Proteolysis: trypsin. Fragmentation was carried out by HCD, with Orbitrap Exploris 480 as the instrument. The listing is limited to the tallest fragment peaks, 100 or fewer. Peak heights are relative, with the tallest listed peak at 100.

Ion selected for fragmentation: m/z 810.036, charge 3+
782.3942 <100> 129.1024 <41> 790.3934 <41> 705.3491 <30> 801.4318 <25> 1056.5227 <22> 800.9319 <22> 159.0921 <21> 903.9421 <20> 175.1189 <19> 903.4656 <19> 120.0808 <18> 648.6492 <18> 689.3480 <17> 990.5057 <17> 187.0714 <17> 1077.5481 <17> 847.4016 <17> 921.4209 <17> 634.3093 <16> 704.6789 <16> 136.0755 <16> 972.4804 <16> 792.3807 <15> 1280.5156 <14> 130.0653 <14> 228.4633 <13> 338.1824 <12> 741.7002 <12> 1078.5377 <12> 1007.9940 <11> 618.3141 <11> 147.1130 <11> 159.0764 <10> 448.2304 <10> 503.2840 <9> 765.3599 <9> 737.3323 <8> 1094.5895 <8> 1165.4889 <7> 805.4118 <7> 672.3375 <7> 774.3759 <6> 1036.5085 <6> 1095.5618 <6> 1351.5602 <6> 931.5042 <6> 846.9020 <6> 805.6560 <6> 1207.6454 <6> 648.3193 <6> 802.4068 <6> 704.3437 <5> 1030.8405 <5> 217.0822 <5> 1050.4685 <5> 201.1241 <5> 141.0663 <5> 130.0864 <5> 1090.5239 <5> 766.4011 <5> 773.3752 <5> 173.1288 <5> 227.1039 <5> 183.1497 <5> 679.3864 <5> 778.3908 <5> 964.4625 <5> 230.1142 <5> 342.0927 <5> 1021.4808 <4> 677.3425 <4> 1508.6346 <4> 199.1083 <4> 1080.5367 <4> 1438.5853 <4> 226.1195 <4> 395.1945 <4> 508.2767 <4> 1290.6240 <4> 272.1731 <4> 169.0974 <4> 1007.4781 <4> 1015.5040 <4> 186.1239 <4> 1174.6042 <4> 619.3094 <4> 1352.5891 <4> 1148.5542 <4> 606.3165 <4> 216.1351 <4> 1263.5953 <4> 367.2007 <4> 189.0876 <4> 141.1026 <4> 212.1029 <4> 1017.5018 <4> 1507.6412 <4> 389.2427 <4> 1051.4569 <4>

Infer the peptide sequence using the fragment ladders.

A precursor at m/z 810.036 with charge 3+ means a neutral mass of 2427.086 Da.

y ions: C-terminus first, starting mass water plus a proton (19.018):
y1 147.1130: +128.0952 = K
y3 389.2427: +242.1297 = a gap that fits E + L/I, or K + N (order open)
y4 503.2840: +114.0413 = N
y5 618.3141: +115.0301 = D
y6 689.3480: +71.0339 = A
y7 790.3934: +101.0454 = T
y8 903.4656: +113.0722 = L/I
y9 990.5057: +87.0401 = S
y10 1077.5481: +87.0424 = S
y12 1263.5953: +186.0472 = a gap that fits A + D, or E + G (order open)
Whole peptide (MH+) minus the last y ion: 1164.50 = a gap (residues unknown)

b ladder as read from the N-terminus, with a proton (1.007) as the base:
b? 448.2304: +447.2231 = a gap (residues unknown)
b? 634.3093: +186.0789 = W
b? 705.3491: +71.0398 = A
b? 792.3807: +87.0316 = S
b? 921.4209: +129.0402 = E
b? 1050.4685: +129.0476 = E
b? 1165.4889: +115.0204 = D
b? 1280.5156: +115.0267 = D
b? 1351.5602: +71.0446 = A
b? 1438.5853: +87.0251 = S

Combined: <gap 447.2231>WASEEDDASSLTADN<gap 242.1297>K. These steps give only the mass of each gap. L = Leu or Ile.

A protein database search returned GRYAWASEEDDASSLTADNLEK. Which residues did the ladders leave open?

Gap 447.2231 -> GRYA (447.223)
Gap 242.1297 -> LE (242.127)
Its calculated mass is 2427.083 Da, and the precursor gives 2427.086.

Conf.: 99%
Assignments:
mz,ion
129.1024,y1-H2O
790.3934,y7
705.3491,b6
159.0921,imm W
903.4656,y8
689.3480,y6
990.5057,y9
1077.5481,y10
921.4209,b8
634.3093,b5
136.0755,imm Y
792.3807,b7
1280.5156,b11
618.3141,y5
147.1130,y1
448.2304,b4
503.2840,y4
1165.4889,b10
774.3759,b7-H2O
1351.5602,b12
1050.4685,b9
130.0864,y1-NH3
773.3752,y7-NH3
1438.5853,b13
606.3165,a5
1263.5953,y12
389.2427,y3